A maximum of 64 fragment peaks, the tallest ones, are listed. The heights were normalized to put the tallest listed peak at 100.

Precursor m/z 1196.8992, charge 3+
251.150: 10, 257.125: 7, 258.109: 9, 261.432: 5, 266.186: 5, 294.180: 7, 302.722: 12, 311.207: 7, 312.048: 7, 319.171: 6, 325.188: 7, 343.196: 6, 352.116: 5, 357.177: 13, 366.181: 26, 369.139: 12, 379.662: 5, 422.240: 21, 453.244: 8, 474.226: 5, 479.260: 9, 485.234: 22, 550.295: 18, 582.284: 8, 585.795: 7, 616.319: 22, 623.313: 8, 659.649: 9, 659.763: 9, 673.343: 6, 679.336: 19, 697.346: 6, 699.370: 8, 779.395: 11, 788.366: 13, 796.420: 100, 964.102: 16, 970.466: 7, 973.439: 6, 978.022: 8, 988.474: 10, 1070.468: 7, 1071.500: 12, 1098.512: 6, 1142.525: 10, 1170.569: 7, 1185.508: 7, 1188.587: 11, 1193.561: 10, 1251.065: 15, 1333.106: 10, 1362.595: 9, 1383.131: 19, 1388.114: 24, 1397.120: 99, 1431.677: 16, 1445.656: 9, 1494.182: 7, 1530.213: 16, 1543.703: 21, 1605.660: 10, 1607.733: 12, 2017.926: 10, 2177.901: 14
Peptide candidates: {"LHDLHGDSITVGADGEK[+58.0055]VDRPDDYEPPVQQEV": "likely, 65%", "something else": "unlikely, 35%"}
Interpreted peaks:
699.37 y(6)
796.42 y(7)
251.15 b(2)
366.18 b(3)
479.26 b(4)
616.32 b(5)
673.34 b(6)
788.37 b(7)
988.47 b(9)
1188.59 b(11)
623.31 b(12)(2+)
1431.68 b(14)
2017.93 b(19)
1193.56 b(22)(2+)
1251.07 b(23)(2+)
1397.12 b(25)(2+)
1445.66 b(26)(2+)
1494.18 b(27)(2+)
1543.70 b(28)(2+)
1607.73 b(29)(2+)
357.18 y(3)-18
485.23 y(4)-18
779.40 y(7)-17
1071.50 y(9)-17
970.47 b(9)-18
1170.57 b(11)-18
585.80 b(11)-18(2+)
1388.11 b(25)-18(2+)
257.13 int QQ
258.11 int QE
294.18 int PPV
325.19 int PVQ
422.24 int PPVQ
453.24 int PVQQ
550.30 int PPVQQ
582.28 int PVQQE
679.34 int PPVQQE

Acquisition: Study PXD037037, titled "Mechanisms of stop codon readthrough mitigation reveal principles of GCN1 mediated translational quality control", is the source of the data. Species in the dataset: Caenorhabditis elegans and Homo sapiens. The protease used was trypsin. Instrument: Q Exactive HF, HCD.